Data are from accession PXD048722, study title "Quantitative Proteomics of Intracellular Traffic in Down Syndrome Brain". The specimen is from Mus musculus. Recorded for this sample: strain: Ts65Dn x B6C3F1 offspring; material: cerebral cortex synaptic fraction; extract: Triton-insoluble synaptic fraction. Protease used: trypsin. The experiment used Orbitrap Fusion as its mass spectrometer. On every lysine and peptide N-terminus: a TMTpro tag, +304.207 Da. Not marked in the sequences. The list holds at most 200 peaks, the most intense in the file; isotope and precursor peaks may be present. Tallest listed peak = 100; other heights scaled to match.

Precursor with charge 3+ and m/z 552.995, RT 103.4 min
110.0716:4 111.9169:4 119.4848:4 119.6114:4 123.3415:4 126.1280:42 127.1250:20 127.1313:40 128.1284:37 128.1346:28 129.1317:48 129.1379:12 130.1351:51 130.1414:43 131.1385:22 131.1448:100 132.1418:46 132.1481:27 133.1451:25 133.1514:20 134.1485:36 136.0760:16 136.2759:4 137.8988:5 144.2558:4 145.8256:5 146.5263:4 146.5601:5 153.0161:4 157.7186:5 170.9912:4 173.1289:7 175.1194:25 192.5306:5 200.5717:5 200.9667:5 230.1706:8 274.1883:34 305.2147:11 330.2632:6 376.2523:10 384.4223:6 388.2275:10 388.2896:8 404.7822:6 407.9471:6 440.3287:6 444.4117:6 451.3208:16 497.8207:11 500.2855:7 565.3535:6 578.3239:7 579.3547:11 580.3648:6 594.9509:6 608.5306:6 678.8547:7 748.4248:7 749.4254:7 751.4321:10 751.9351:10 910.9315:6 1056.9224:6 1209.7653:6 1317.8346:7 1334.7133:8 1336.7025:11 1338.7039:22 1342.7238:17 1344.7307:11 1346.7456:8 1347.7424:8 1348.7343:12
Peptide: AKWYPEVR
Probability: 98%
Mods: only the fixed ones; Molecular formula: C66[13C]14H123N15[15N]4O18; Explained intensity: 68%; Order taken from the database: P5-E6
Peak assignments: 126.1280 reporter, 127.1250 reporter, 127.1313 reporter, 128.1284 reporter, 128.1346 reporter, 129.1317 reporter, 129.1379 reporter, 130.1351 reporter, 130.1414 reporter, 131.1385 reporter, 131.1448 reporter, 132.1418 reporter, 132.1481 reporter, 133.1451 reporter, 133.1514 reporter, 134.1485 reporter, 136.0760 Imm-Y, 175.1194 y1, 274.1883 y2, 305.2147 tag ion, 376.2523 b1, 404.7822 b2(2+), 497.8207 b3(2+), 500.2855 y4, 579.3547 b4(2+)